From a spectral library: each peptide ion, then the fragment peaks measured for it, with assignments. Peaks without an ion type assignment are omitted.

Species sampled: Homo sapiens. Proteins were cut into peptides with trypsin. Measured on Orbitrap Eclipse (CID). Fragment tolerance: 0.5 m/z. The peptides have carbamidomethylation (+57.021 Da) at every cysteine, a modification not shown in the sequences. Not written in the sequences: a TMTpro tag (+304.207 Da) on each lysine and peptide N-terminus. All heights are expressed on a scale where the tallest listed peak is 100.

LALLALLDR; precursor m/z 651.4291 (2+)
418.3 52 b1
587.3 27 y5
602.4 35 b3
642.5 38 p-H2O^2
700.5 32 y6
715.5 39 b4
786.6 65 b5
813.4 26 y7
884.5 82 y8
899.7 55 b6
1127.7 100 b8
1128.7 33 b8 M+1
Confidence: confident